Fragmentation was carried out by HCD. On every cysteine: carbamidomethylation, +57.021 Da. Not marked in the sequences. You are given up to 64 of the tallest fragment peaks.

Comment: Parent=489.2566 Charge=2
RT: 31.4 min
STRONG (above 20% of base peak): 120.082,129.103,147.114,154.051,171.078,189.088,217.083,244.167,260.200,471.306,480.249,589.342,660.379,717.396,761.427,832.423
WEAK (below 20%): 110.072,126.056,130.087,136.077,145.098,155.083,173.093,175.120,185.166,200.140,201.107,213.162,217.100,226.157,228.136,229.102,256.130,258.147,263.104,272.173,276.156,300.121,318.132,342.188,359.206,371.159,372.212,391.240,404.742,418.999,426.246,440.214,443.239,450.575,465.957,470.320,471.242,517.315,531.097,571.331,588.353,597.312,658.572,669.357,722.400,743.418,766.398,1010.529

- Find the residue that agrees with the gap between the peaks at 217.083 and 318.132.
  The residue mass of threonine (T) is 101.048, which matches the gap of 101.049.

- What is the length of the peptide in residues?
  9 residues.

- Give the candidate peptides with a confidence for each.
  SETATPMLK (prob. 99%)

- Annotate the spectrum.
    761.427 y7
  189.088 a2
  217.083 b2
  589.342 y5
  660.379 y6
  147.114 y1
  129.103 y1-H2O
  480.249 p-H2O(2+)
  260.200 y2
  372.212 y7-H2O(2+)
  743.418 y7-H2O
  300.121 b3-H2O
  130.087 y1-NH3
  229.102 internal PM
  318.132 b3
  342.188 internal PML
  391.240 y3
  571.331 y5-H2O
  173.093 internal TA
  201.107 internal PM-CO
  371.159 b4-H2O
  145.098 internal TA-CO
  155.083 internal TA-H2O

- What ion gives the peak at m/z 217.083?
  The peak at m/z 217.083 is the ion b2, which here means the first 2 residues (SE), charge 1+.

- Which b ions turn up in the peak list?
  b2 and b3.

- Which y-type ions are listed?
  y1, y2, y3, y5, y6 and y7.